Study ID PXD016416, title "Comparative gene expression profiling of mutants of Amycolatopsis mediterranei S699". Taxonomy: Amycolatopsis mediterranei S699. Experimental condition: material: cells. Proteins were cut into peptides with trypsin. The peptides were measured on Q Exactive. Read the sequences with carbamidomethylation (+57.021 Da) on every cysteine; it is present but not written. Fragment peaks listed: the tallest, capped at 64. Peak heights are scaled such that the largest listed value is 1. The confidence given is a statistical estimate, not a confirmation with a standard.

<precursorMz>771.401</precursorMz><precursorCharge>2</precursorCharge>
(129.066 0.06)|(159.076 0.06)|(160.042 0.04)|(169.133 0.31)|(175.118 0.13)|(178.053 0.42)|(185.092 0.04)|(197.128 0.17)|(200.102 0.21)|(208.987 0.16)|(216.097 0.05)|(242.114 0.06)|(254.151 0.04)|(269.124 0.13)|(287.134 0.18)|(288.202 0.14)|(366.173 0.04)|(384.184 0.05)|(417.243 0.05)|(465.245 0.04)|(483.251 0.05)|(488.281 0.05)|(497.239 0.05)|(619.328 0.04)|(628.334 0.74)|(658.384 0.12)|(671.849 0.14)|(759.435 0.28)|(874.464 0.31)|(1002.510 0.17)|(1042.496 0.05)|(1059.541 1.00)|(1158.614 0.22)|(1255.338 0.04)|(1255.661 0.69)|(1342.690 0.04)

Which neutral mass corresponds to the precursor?
From (m/z − 1.00728) × 2 we get 1540.787 Da.

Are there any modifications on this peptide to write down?
None.

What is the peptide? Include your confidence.
AGASPVGQDTGLAEIR
Confidence: high, 99%

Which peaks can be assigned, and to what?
{"y1 +R": 175.118, "y2 +I": 288.202, "y3 +E": 417.243, "y4 +A": 488.281, "y6 +GL": 658.384, "y7 +T": 759.435, "y8 +D": 874.464, "y9 +Q": 1002.510, "y10 +G": 1059.541, "y11 +V": 1158.614, "y12 +P": 1255.661, "y12 2+": 628.334, "y13 +S": 1342.690, "y13 2+": 671.849, "b2 +AG": 129.066, "b3 +A": 200.102, "b4 +S": 287.134, "b5 +P": 384.184, "b6 +V": 483.251, "y12-H2O 2+": 619.328, "b4-H2O": 269.124, "b5-H2O": 366.173, "b6-H2O": 465.245, "internal-AS": 159.076, "internal-PV-CO": 169.133, "internal-SP": 185.092, "internal-PV": 197.128, "internal-GAS": 216.097, "internal-PVG": 254.151}

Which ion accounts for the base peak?
What appears at m/z 1059.541 is y10, namely the last 10 residues (GQDTGLAEIR), charge 1+.

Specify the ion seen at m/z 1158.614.
Peak at m/z 1158.614, assigned y11: the last 11 residues (VGQDTGLAEIR), charge 1+.

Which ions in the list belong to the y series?
y1, y2, y3, y4, y6, y7, y8, y9, y10, y11, y12 and y13.